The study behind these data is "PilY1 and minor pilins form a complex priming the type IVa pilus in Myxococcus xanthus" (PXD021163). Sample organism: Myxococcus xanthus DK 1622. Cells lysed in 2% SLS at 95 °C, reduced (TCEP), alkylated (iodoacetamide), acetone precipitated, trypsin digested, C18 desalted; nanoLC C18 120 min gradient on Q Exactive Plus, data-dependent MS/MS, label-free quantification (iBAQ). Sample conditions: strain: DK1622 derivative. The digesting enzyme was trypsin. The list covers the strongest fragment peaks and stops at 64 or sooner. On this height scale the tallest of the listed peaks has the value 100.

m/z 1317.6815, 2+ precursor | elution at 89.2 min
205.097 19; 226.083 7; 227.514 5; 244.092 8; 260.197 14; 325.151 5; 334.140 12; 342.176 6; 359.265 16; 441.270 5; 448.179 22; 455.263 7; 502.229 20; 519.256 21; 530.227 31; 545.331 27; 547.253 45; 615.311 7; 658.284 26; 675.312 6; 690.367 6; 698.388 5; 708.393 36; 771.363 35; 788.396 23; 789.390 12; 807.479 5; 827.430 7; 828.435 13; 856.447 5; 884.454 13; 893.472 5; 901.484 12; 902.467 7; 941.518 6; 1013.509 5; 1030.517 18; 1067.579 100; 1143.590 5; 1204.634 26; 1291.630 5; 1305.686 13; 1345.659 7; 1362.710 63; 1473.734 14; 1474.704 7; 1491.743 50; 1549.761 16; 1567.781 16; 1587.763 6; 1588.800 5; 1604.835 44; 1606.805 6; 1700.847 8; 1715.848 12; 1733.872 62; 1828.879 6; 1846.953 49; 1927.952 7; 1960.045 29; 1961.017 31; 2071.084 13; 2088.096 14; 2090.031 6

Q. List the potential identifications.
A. {"GFENVQLLEIEGTHPYVYGEVLK": "99%"}

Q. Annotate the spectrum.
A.
260.197: y2
359.265: y3
545.331: y5
708.393: y6
1067.579: y9
1204.634: y10
1305.686: y11
1362.710: y12
1491.743: y13
1604.835: y14
1733.872: y15
1846.953: y16
1960.045: y17
2088.096: y18
205.097: b2
334.140: b3
448.179: b4
547.253: b5
675.312: b6
788.396: b7
901.484: b8
1030.517: b9
1143.590: b10
1567.781: b14
2090.031: b18
1345.659: y12-NH3
1473.734: y13-H2O
1474.704: y13-NH3
1715.848: y15-H2O
2071.084: y18-NH3
530.227: b5-NH3
658.284: b6-NH3
771.363: b7-NH3
884.454: b8-NH3
1013.509: b9-NH3
1549.761: b14-H2O
519.256: a5
226.083: int(EN-H2O)
244.092: int(EN)
342.176: int(NVQ)
455.263: int(NVQL)

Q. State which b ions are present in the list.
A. b2, b3, b4, b5, b6, b7, b8, b9, b10, b14 and b18.

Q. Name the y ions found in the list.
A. y2, y3, y5, y6, y9, y10, y11, y12, y13, y14, y15, y16, y17 and y18.